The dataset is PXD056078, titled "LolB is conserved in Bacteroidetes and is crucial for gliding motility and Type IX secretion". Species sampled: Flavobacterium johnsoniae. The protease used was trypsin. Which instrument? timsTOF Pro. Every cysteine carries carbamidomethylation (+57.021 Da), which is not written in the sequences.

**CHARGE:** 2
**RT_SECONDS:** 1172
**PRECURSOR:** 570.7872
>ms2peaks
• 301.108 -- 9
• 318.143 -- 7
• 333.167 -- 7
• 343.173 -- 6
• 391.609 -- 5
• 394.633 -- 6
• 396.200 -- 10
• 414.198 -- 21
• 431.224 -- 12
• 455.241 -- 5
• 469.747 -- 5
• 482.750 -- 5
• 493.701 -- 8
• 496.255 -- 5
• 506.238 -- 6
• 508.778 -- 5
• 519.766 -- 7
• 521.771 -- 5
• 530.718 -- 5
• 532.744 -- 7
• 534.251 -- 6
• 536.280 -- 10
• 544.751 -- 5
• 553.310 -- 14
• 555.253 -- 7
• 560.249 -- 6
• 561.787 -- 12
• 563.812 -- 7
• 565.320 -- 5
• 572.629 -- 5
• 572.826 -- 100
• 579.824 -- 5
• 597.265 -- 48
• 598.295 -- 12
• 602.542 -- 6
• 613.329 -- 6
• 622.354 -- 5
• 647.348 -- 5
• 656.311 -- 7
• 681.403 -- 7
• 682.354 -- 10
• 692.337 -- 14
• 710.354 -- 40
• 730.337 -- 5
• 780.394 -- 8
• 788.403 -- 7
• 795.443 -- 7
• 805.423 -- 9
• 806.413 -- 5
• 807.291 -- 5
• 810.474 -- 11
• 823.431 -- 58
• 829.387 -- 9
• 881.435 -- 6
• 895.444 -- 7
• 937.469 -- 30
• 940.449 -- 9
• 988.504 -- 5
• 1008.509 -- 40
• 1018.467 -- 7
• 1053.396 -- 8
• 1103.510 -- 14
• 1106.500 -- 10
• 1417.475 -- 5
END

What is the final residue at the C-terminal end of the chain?
Residue: asparagine (N).

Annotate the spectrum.
- 318.143: y3 +NAN
- 431.224: y4 +L
- 881.435: y8
- 597.265: b6
- 710.354: b7 +I
- 823.431: b8 +L
- 937.469: b9 +N
- 1008.509: b10 +A
- 414.198: y4-NH3
- 482.750: y9-H2O 2+
- 692.337: b7-H2O
- 805.423: b8-H2O
- 496.255: b10-NH3 2+
- 682.354: a7
- 561.787: p-H2O 2+

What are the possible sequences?
1. SATEHAILNAN [99%]

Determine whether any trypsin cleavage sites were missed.
Zero missed sites.